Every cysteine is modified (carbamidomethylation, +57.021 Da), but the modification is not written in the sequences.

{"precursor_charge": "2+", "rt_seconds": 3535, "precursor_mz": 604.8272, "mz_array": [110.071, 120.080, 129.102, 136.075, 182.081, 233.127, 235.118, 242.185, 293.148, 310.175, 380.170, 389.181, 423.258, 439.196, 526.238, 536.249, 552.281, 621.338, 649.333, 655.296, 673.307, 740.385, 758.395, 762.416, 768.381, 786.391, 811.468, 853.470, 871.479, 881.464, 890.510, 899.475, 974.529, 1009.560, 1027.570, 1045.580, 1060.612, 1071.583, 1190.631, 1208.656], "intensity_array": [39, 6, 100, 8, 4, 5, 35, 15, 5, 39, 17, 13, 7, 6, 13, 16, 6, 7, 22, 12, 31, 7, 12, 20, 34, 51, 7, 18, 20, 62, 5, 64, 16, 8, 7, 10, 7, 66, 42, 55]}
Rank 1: HPYQFLLKY
Estimated probability: 0.99
Not ruled out: nothing close
Mods: none
Molecular formula: C61H85N13O13
Calculated monoisotopic mass: 1207.6390 Da
Mass error: +0.7 ppm
Explained intensity: 72%
Bonds covered: 8 of 8
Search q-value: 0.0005
Source protein: Cyclin-K (CCNK, O75909)
Observed mass: 1207.640 Da
Residues the ladder does not order: none
Annotated peaks: y(8) at 1071.583; b(7) at 899.475; b(7)-H2O at 881.464; b(6) at 786.391; imm. H at 110.071; y(2) at 310.175; b(2) at 235.118; b(6)-H2O at 768.381; b(5) at 673.307; int. PYQFL at 649.333; int. PYQFLL at 762.416; a(7) at 871.479; b(3)-H2O at 380.170; int. PYQF at 536.249; y(7) at 974.529; int. LK at 242.185; b(4) at 526.238; int. PYQ at 389.181; b(5)-H2O at 655.296; a(6) at 758.395; b(8)-H2O at 1009.560; imm. Y at 136.075; y(6) at 811.468; b(8) at 1027.570; y(3) at 423.258; imm. F at 120.080; int. YQF at 439.196; int. YQFL at 552.281; y(2)-NH3 at 293.148; y(1) at 182.081

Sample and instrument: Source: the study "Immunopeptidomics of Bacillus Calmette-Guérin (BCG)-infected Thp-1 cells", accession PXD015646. These are peptides measured without any protease digest. MS instrument: Orbitrap Fusion Lumos.